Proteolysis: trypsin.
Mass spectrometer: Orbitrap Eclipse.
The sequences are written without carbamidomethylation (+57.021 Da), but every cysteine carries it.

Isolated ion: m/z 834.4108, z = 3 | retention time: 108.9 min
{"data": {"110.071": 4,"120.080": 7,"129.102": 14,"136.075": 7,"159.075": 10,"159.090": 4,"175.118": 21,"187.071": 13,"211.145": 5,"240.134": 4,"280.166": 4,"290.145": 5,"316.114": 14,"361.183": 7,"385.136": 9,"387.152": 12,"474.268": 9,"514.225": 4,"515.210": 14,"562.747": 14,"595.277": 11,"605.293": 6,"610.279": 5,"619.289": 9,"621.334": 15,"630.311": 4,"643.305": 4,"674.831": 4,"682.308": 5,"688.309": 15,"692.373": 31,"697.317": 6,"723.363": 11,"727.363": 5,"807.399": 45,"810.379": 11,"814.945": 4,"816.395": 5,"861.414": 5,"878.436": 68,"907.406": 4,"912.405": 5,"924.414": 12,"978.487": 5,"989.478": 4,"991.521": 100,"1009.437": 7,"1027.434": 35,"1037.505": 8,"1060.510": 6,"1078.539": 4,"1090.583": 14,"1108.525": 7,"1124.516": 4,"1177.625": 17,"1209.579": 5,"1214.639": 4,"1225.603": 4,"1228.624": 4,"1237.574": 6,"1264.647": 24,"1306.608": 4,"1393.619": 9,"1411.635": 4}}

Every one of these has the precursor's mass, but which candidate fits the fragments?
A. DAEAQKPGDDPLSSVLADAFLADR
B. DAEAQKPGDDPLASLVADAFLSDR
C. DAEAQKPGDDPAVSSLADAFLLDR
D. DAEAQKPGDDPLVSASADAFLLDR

DAEAQKPGDDPLSSVLADAFLADR (A). Ion types: b and y; matched: 24 for A, 14 for B, 11 for C and 15 for D.

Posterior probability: 99%
What each peak is: imm(F) = 120.080; a2 = 159.075; y1 = 175.118; b2 = 187.071; internal-PL = 211.145; y2 = 290.145; b3 = 316.114; y3 = 361.183; internal-PGDD = 385.136; b4 = 387.152; y4 = 474.268; b10++ = 514.225; b5 = 515.210; b11++ = 562.747; b12-H2O++ = 610.279; b12++ = 619.289; y5 = 621.334; b6 = 643.305; y6 = 692.373; b14-H2O++ = 697.317; y7 = 807.399; y8-NH3 = 861.414; y8 = 878.436; b9 = 912.405; y9 = 991.521; b10 = 1027.434; y10 = 1090.583; y11 = 1177.625; a12 = 1209.579; b12 = 1237.574; y12 = 1264.647; b14-H2O = 1393.619; b14 = 1411.635